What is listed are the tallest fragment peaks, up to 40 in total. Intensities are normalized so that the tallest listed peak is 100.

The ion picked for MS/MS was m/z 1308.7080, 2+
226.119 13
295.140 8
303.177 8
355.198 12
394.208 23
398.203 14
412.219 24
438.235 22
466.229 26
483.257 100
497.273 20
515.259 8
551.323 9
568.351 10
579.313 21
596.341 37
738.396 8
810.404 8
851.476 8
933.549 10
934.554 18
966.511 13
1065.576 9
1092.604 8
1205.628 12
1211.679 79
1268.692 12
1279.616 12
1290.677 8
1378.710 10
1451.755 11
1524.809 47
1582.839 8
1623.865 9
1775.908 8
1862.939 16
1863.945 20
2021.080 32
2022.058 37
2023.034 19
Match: (+57.02)-APSVALPTAQVPTDPGHFSVLLDVK
Est. probability: 35%
Precursor neutral mass: 2615.401 Da
Ions assigned:
  483.257 b5
  1211.679 y11
  1524.809 y14
  596.341 b6
  2021.080 y19
  412.219 b4
  394.208 b4-H2O
  497.273 int(PTAQV)
  398.203 int(PTAQ)
  226.119 b2
  355.198 int(PSVA)
  1623.865 y15
  295.140 b3-H2O
  1092.604 b11

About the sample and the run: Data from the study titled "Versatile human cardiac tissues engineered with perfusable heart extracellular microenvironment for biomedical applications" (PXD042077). The sample was obtained from Sus scrofa domesticus. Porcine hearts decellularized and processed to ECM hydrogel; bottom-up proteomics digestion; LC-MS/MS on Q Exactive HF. Sample conditions: material: decellularized heart extracellular matrix hydrogel. Proteolysis was carried out with trypsin. Acquisition details: instrument Q Exactive HF, fragmentation HCD.